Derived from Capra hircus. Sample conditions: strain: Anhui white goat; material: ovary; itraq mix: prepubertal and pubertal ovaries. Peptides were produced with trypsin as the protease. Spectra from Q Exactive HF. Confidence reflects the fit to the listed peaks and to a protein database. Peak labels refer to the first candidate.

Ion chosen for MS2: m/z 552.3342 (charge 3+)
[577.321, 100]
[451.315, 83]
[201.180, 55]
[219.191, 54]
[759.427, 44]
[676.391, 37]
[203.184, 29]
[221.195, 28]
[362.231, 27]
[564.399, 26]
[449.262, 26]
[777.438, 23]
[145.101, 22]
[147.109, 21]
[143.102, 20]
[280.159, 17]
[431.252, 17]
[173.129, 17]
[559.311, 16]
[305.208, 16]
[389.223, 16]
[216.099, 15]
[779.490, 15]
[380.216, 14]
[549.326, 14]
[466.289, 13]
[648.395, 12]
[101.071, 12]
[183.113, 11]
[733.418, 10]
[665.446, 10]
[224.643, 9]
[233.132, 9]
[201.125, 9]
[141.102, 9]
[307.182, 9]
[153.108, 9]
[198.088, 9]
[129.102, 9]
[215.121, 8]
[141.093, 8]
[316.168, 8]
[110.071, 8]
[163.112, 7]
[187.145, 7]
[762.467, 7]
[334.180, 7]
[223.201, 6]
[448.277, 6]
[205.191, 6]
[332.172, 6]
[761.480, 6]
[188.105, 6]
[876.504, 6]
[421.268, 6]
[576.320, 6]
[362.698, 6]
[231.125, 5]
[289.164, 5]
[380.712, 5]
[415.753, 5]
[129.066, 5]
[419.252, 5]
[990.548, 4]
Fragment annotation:
- 577.321: b3
- 451.315: y1
- 759.427: b5-H2O
- 676.391: b4
- 362.231: b1
- 564.399: y2
- 449.262: b2
- 777.438: b5
- 431.252: b2-H2O
- 559.311: b3-H2O
- 305.208: whole tag
- 216.099: internal SQ
- 779.490: y4
- 549.326: a3
- 648.395: a4
- 101.071: immonium Q
- 665.446: y3
- 198.088: internal SQ-H2O
- 762.467: y4-NH3
- 761.480: y4-H2O
- 876.504: b6
- 421.268: a2
- 990.548: b7
Peptide call: [+304.2054]-GSQVTVNTLK[+304.2054]
How sure: secure, 99%
Mods: an iTRAQ 8-plex tag on the N-terminus and an iTRAQ 8-plex tag on K10
Molecular formula: C58[13C]14H127N19[15N]2O22
Calculated monoisotopic mass: 1653.9875 Da
Share of listed intensity explained: 51%
Bond coverage: 9 of 9
Observed mass: 1653.981 Da
Order not fixed by the main ion series: none